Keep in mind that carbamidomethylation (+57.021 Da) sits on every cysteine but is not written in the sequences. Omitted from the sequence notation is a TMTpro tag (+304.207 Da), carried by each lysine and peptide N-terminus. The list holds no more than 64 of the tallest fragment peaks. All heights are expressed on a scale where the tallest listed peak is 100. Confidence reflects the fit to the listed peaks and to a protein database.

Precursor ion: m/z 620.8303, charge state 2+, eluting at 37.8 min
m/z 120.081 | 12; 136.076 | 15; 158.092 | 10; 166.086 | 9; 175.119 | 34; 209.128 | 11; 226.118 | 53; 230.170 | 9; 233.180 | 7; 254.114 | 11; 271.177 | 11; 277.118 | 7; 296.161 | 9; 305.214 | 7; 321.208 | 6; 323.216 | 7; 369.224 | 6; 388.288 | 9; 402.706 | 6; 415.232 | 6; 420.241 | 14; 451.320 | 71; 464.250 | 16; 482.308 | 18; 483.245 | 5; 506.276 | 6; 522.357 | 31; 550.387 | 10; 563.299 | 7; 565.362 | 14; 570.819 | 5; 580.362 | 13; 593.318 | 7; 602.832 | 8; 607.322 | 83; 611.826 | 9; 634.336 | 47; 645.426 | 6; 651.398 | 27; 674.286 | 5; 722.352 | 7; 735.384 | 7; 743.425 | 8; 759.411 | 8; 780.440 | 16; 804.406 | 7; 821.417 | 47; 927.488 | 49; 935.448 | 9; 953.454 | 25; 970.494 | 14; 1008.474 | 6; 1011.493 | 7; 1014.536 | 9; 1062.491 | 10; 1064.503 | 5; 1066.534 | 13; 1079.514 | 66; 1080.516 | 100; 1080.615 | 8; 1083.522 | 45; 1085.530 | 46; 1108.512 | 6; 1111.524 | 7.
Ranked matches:
1. DVDTSMLR 0.99
Error: +0.5 ppm; Intensity explained: 29%; Cleavages seen: 6 of 7; Source protein: Sestrin-1 (Sesn1, P58006); Residues: 395-402; Species: Mus musculus; Order not shown by the fragments: S5-M6
Assignments:
* 158.09 = y1-NH3
* 175.12 = y1
* 271.18 = y2-NH3
* 305.21 = whole tag
* 420.24 = b1
* 506.28 = y4
* 607.32 = y5
* 611.83 = prec-H2O++
* 634.34 = b3
* 722.35 = y6
* 735.38 = b4
* 804.41 = b5-H2O
* 821.42 = y7
* 935.45 = b6-H2O
* 953.45 = b6
* 1066.53 = b7

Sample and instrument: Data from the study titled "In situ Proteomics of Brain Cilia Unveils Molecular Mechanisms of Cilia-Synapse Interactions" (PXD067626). The specimen is from Mus musculus. Sample details: extract: streptavidin-enriched biotinylated proteins; fraction: fraction 3. For digestion, trypsin was used. Method used for fragmentation: HCD.